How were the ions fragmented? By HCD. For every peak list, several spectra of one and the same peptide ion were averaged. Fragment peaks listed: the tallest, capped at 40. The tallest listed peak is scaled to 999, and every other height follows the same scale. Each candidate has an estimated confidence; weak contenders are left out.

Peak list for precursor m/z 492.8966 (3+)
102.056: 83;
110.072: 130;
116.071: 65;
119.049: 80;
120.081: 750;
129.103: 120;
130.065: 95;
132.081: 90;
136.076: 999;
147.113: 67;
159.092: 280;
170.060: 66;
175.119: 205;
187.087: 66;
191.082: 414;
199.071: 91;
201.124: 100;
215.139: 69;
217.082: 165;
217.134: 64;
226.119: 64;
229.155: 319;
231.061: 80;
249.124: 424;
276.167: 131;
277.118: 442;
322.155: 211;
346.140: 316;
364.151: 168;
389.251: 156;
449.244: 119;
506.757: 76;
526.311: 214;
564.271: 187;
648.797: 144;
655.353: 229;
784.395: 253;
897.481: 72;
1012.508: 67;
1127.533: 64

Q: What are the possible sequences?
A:
1) YWDDLEEHLTR: 99%

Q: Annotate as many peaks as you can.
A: 136.076 [immonium Y], 159.092 [immonium W], 784.395 [y6], 655.353 [y5], 526.311 [y4], 322.155 [a2], 175.119 [y1], 564.271 [y9++], 389.251 [y3], 648.797 [y10-NH3++], 276.167 [y2], 110.072 [immonium H], 449.244 [y7++], 102.056 [immonium E], 231.061 [int. DD], 506.757 [y8++], 897.481 [y7], 215.139 [int. LT], 1012.508 [y8], 1127.533 [y9]

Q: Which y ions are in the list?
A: y1, y2, y3, y4, y5, y6, y7, y8 and y9.

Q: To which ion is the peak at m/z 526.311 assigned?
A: m/z 526.311 = y4; the last 4 residues (HLTR), charge 1+.

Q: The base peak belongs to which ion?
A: m/z 136.076 is identified as immonium Y, representing the immonium ion of tyrosine.